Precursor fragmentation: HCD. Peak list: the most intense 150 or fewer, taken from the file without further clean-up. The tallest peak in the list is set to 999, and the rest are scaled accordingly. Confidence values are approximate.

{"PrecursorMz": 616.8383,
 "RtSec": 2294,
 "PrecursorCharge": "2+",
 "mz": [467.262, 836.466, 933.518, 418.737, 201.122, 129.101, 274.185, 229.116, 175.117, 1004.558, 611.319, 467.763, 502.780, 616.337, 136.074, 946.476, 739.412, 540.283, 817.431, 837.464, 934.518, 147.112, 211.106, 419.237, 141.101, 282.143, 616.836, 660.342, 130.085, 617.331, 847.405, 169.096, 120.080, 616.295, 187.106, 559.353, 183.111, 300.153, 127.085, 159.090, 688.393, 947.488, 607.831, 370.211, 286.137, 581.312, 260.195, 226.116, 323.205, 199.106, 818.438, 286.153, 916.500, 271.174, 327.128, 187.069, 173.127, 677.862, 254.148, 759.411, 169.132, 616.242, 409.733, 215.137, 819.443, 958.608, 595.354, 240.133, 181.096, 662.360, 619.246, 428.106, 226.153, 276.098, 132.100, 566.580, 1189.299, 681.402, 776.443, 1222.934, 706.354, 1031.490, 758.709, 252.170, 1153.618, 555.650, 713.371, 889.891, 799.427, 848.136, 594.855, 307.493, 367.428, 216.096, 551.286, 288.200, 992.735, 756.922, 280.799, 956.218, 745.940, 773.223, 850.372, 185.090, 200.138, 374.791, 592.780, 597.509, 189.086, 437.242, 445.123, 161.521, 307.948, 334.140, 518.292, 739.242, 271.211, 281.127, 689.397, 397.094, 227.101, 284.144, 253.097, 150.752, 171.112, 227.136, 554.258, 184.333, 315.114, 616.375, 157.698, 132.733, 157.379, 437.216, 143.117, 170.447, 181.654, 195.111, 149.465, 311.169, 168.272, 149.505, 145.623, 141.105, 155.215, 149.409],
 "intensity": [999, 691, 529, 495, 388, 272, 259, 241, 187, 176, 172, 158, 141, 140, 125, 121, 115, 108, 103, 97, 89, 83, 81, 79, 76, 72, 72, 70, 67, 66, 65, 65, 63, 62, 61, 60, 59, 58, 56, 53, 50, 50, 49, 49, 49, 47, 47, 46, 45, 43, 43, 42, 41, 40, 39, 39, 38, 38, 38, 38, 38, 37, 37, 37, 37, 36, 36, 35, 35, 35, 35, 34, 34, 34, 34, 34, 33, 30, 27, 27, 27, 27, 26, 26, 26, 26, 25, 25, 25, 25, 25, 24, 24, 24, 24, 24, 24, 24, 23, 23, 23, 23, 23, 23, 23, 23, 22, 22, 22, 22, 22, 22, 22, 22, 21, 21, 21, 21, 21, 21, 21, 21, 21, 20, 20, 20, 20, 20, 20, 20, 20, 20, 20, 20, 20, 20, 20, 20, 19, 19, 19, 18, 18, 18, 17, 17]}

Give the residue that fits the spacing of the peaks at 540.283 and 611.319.
The residue matching the gap of 71.036 is alanine (A), residue mass 71.037.

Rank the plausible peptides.
- EVAPPKAHEVR (0.99)

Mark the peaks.
467.262: y8²⁺
836.466: y7
933.518: y8
418.737: y7²⁺
201.122: a2
274.185: y2
229.116: b2
175.117: y1
1004.558: y9
611.319: y5
467.763: y8²⁺ 13C
502.780: y9²⁺
739.412: y6
540.283: y4
837.464: y7 13C
934.518: y8 13C
211.106: b2-H2O
419.237: y7²⁺ 13C
141.101: int AP-CO
282.143: b3-H2O
616.836: precursor²⁺
660.342: int PPKAHE
169.096: int AP
300.153: b3
607.831: precursor-H2O²⁺
370.211: y6²⁺
323.205: int PPK
916.500: y8-NH3
409.733: y7-H2O²⁺
662.360: int PKAHEV
226.153: int PK
200.138: int KA
171.112: int VA
143.117: int VA-CO
195.111: int PP

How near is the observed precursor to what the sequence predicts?
The error is -4.3 ppm relative to the theoretical m/z of 616.8409.